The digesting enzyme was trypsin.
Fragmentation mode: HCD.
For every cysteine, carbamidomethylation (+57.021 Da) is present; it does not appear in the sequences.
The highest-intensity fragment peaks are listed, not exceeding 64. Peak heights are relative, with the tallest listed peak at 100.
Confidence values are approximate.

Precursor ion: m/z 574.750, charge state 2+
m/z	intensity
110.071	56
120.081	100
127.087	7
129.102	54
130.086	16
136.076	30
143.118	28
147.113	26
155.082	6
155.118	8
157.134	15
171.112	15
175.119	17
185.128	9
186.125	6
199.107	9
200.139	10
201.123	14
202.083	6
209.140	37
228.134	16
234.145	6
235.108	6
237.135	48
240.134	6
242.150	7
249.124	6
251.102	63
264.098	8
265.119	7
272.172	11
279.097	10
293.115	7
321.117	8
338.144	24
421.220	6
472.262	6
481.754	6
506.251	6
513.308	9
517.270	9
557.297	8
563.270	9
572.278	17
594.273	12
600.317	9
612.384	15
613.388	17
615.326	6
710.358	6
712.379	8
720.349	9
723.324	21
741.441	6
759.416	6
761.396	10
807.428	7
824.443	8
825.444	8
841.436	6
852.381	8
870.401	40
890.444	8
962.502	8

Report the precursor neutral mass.
First m/z − 1.00728, then × 2: 1147.485 Da.

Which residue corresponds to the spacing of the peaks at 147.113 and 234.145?
A residue mass of 87.032, that of serine (S), matches the observed gap of 87.032.

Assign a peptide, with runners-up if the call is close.
1) DYFECSLSK | 98%

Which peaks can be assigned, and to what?
120.08 F immonium | 251.10 a2 | 129.10 y1-H2O | 870.40 y7 | 136.08 Y immonium | 147.11 y1 | 130.09 y1-NH3 | 279.10 b2 | 234.15 y2

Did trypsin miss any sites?
Zero missed sites.

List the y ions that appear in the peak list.
y1, y2 and y7.